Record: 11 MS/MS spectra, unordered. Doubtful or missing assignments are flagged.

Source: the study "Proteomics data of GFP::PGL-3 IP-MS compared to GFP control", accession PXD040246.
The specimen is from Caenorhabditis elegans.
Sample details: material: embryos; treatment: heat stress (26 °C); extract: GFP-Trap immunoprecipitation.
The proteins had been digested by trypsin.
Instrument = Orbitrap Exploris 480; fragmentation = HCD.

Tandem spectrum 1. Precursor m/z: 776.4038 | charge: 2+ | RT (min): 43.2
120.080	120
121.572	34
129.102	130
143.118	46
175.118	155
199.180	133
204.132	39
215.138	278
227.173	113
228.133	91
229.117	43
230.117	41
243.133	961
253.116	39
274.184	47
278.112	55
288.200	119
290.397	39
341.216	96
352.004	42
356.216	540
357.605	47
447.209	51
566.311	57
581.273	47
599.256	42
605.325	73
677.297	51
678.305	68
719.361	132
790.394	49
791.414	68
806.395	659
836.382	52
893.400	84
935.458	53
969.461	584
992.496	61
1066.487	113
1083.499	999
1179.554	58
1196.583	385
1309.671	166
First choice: LELLNYSNSTEIR [0.99]
Mods: none
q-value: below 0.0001
Neutral mass: 1550.793 Da
Ion assignments:
y9 1083.499
b2 243.133
y7 806.395
y8 969.461
b3 356.216
y10 1196.583
a2 215.138
y11 1309.671
y1 175.118
internal LL-CO 199.180
y6 719.361
y2 288.200
internal LL 227.173
internal LLN 341.216
internal LN 228.133
y5 605.325
y10-NH3 1179.554
b5-NH3 566.311
internal NY 278.112

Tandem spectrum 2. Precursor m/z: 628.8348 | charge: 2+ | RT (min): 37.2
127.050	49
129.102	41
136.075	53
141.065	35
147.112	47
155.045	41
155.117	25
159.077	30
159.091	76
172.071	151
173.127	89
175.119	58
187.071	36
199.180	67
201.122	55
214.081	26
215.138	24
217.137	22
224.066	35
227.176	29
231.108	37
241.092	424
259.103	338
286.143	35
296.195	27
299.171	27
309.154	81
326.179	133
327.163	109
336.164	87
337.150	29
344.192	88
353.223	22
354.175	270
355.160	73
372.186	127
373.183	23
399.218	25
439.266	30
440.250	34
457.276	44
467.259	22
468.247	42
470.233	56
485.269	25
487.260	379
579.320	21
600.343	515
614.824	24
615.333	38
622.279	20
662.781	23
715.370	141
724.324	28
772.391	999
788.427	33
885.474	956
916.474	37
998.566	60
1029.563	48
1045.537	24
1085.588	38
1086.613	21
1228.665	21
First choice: GNSIIGDIPSGAR [0.99]
Mods: none
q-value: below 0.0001
Neutral mass: 1255.655 Da
Ion assignments:
y8 772.391
y9 885.474
y6 600.343
b3-H2O 241.092
y5 487.260
b3 259.103
b4-H2O 354.175
b2 172.071
y7 715.370
b4 372.186
internal SI-CO 173.127
a4 344.192
b4-NH3 355.160
internal II-CO 199.180
y10 998.566
y1 175.119
y5-NH3 470.233
internal SI 201.122
a5 457.276
b5-NH3 468.247
b2-NH3 155.045
y11 1085.588
a3 231.108
internal II 227.176
b5 485.269
y4-NH3 373.183
b5-H2O 467.259

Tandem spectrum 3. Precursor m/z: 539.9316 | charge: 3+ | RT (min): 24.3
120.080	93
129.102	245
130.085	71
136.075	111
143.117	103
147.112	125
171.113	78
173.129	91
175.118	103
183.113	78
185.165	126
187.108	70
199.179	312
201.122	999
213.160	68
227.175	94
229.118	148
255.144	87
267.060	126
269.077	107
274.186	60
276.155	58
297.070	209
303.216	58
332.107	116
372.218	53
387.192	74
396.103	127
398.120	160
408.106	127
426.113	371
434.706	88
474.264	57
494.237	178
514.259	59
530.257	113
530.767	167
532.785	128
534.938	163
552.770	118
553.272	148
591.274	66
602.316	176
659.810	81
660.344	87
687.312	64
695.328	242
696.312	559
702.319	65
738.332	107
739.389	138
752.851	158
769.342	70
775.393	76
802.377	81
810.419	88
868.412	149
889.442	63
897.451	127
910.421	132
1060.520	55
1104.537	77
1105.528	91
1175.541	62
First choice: DIADVTNNDEIDRK [0.90]
Mods: none
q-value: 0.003
Neutral mass: 1616.773 Da
Ion assignments:
a2 201.122
y1-H2O 129.102
y12 2+ 695.328
y9 2+ iso1 553.272
b2 229.118
y1 147.112
y9 2+ 552.770
y11 2+ 659.810
y9 1104.537
y6 775.393
y1-NH3 130.085
y7 889.442
b5 514.259
y2 303.216

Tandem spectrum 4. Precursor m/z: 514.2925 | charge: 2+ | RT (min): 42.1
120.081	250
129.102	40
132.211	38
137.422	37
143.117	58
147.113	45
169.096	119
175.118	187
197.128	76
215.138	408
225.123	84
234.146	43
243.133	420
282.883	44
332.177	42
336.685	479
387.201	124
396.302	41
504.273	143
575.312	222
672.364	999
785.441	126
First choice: ELLPALTDR [0.99]
Mods: none
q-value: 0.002
Neutral mass: 1026.570 Da
Ion assignments:
y6 672.364
y6 2+ 336.685
b2 243.133
a2 215.138
y5 575.312
y1 175.118
y4 504.273
y7 785.441
internal PA 169.096
b2-H2O 225.123

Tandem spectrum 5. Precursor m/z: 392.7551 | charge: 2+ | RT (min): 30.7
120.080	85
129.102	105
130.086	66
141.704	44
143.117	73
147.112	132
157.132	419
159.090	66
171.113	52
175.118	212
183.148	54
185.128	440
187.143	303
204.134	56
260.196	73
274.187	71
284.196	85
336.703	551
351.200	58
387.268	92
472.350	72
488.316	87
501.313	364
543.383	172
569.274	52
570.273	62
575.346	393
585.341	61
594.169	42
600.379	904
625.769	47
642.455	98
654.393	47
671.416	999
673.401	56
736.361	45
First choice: IAVNLVR [0.99]
Mods: none
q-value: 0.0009
Neutral mass: 783.496 Da
Ion assignments:
y6 671.416
y5 600.379
b2 185.128
a2 157.132
y4 501.313
y1 175.118
y3 387.268
b3 284.196
internal AV-CO 143.117
y2 274.187
internal AV 171.113
y6-NH3 654.393

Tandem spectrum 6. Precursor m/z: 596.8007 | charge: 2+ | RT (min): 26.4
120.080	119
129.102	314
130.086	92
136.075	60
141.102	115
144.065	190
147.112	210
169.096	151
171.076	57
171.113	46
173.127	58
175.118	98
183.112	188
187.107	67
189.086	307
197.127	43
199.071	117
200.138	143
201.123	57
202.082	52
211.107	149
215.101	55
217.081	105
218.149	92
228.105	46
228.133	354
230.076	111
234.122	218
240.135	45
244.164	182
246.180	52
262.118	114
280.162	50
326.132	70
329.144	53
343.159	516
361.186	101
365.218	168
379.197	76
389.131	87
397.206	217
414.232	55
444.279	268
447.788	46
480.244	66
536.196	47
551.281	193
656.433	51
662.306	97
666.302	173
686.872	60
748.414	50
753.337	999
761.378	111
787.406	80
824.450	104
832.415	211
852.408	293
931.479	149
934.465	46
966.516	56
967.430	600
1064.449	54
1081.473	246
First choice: NFVAVTEQER [0.90]
Mods: none
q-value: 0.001
Neutral mass: 1191.587 Da
Ion assignments:
a2 234.122
y7 832.415
y8 931.479
imm(F) 120.080
b2 262.118
b7 761.378
b3 361.186
y1 175.118
y5 662.306

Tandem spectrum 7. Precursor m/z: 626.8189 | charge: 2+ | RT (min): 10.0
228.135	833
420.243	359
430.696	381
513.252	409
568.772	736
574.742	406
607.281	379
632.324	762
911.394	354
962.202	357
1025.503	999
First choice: VQAANHPDSSVK [0.90]
Mods: none
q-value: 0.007
Neutral mass: 1251.623 Da
Ion assignments:
y10 1025.503
b2 228.135
y6 632.324
y11-NH3 2+ 568.772
y10 2+ 513.252
y4 420.243

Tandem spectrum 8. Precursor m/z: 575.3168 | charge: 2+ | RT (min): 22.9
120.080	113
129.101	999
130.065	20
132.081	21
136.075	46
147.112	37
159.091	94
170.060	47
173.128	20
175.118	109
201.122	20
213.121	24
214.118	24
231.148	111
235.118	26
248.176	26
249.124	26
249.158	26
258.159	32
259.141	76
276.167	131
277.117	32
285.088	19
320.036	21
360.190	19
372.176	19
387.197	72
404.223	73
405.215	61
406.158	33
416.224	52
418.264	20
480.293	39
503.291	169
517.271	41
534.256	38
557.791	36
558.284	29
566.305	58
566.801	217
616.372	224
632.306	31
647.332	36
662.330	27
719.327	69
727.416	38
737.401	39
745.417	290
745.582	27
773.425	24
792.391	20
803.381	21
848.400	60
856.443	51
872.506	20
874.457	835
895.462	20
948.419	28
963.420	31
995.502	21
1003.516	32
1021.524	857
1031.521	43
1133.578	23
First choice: KFEELWIGK [0.75]; else other [0.25]
Neutral mass: 1148.619 Da
Ion assignments:
y1-H2O 129.101
y8 1021.524
y7 874.457
y6 745.417
y5 616.372
precursor-NH3 2+ 566.801
y4 503.291
b2 276.167
imm(F) 120.080
imm(W) 159.091
b2-NH3 259.141
b3-H2O 387.197
b3 405.215
precursor-H2O 2+ 566.305
y7-H2O 856.443
b4 534.256
y6-H2O 727.416
y1 147.112
b5 647.332
internal FEE 406.158
b2-H2O 258.159
internal FE 277.117
b8 1003.516
a2 248.176

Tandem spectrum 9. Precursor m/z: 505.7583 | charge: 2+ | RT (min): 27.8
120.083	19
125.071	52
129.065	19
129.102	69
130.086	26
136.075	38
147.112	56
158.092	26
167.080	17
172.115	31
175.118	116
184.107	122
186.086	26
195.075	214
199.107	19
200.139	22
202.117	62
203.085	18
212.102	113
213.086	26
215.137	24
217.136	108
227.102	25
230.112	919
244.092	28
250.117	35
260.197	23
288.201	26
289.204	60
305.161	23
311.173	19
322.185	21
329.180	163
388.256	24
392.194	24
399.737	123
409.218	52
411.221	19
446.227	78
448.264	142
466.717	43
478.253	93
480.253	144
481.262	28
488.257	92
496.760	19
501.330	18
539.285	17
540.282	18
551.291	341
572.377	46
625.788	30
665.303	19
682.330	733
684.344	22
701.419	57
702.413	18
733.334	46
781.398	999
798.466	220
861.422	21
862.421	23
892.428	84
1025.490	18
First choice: TQVMAASFR [0.99]
Mods: none
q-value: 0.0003
Neutral mass: 1009.502 Da
Ion assignments:
y7 781.398
b2 230.112
y6 682.330
y5 551.291
b3 329.180
y4 480.253
y1 175.118
b2-H2O 212.102
y8-NH3 892.428
y8-H2O 2+ 446.227
a2 202.117
y3 409.218
y1-NH3 158.092
b2-NH3 213.086
y3-NH3 392.194
y2-NH3 305.161
y2 322.185
y6-NH3 665.303
b3-H2O 311.173
internal MA 203.085

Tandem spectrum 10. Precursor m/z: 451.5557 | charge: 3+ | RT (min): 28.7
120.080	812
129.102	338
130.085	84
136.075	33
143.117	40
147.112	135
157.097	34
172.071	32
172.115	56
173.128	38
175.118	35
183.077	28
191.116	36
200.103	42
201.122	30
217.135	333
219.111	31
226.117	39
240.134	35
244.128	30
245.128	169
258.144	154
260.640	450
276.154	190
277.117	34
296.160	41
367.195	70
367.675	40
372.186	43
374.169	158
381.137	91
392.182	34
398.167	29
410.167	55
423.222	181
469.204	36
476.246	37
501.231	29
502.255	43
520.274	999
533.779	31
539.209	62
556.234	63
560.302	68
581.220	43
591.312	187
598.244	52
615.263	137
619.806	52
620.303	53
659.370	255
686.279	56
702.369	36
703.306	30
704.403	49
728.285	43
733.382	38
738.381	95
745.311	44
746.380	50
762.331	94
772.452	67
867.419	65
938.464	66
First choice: NGDKAEFAPFEK [0.99]
Mods: none
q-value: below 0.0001
Neutral mass: 1351.645 Da
Ion assignments:
y4 520.274
imm(F) 120.080
y4 2+ 260.640
y1-H2O 129.102
y2 276.154
y5 591.312
y3 423.222
internal PF 245.128
internal PFE 374.169
y2-H2O 258.144
b6 615.263
y1 147.112
y6 738.381
b7 762.331
y1-NH3 130.085
y8 938.464
y7 867.419
y11 2+ iso1 620.303
b6-NH3 598.244
y11 2+ 619.806
b7-NH3 745.311
internal GDKA 372.186
y5 2+ 296.160
internal KAEF 476.246
b5-NH3 469.204
internal FA-CO 191.116
internal EF 277.117
b2 172.071
internal FA 219.111
y9 2+ 533.779
internal DK 244.128
b4-NH3 398.167

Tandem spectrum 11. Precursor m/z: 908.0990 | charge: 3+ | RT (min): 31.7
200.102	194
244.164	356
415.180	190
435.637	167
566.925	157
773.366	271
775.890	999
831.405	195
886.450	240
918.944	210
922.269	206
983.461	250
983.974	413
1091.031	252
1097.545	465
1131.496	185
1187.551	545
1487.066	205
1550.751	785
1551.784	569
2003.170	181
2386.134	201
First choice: ADVEENVESAQPGAEVGTEHNAELVK [0.60]; else other [0.40]
Neutral mass: 2721.275 Da
Ion assignments:
y15 2+ 775.890
y15 1550.751
y10 1097.545
y19 2+ 983.461
y18 2+ 918.944
y16-NH3 2+ 831.405
internal AQ 200.102
b4 415.180